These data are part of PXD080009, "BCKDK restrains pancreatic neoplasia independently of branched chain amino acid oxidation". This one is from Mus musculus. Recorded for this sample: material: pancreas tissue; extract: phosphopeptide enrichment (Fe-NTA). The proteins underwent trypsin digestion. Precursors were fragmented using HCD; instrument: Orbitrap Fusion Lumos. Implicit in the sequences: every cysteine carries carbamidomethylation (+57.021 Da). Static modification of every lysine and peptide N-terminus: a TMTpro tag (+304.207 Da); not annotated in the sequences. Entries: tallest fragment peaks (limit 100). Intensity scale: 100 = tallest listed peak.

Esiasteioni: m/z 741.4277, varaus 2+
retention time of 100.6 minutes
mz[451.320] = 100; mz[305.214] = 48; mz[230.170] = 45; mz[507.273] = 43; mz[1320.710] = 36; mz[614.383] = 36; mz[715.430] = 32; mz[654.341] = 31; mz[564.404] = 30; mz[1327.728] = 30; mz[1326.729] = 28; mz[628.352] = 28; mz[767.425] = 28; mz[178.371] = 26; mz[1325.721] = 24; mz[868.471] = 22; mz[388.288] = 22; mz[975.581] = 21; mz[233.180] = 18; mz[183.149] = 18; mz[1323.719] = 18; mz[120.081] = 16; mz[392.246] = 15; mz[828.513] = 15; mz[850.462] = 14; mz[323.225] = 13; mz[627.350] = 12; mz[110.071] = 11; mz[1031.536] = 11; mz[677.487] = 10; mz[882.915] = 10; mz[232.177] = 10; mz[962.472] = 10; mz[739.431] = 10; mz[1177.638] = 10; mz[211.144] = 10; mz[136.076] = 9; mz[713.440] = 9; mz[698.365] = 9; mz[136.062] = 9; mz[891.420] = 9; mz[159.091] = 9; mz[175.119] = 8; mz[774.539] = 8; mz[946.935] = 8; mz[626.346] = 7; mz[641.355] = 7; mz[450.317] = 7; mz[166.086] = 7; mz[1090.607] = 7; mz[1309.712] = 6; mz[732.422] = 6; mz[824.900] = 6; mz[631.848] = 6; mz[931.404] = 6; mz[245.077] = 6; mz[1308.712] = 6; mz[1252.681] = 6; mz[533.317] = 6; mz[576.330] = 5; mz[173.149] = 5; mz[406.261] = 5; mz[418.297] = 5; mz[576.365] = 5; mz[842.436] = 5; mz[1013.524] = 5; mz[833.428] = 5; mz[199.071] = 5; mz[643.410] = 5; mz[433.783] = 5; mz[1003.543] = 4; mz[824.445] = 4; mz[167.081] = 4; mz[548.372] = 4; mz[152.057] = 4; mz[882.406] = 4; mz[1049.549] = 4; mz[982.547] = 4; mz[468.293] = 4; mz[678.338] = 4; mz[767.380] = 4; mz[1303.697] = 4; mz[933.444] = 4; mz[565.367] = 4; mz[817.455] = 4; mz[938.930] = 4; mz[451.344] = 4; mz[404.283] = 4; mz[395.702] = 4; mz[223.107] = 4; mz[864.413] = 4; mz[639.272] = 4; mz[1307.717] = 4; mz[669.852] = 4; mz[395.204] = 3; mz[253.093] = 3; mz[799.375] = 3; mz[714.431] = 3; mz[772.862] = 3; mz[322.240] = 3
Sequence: SDFLTYK
Match confidence: 99%
Calculated mass: 1480.8423 Da | Mass error: -1.0 ppm | Explained intensity: 40% | Bonds covered: 6 of 6 | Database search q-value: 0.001 | From protein: Cathepsin B (Ctsb, P10605) | Location: 257-263 | Protein's organism: Mus musculus | Peptide ends: one end was not made by the enzyme | Order not shown by the fragments: none
Fragment assignments: 120.08 = imm F, 136.08 = imm Y, 305.21 = intact tag, 392.25 = b_1, 451.32 = y_1, 507.27 = b_2, 614.38 = y_2, 626.35 = a_3, 654.34 = b_3, 715.43 = y_3, 732.42 = parent-H2O(2+), 739.43 = a_4, 767.43 = b_4, 828.51 = y_4, 850.46 = b_5-H2O, 868.47 = b_5, 975.58 = y_5, 1003.54 = a_6, 1013.52 = b_6-H2O, 1031.54 = b_6, 1090.61 = y_6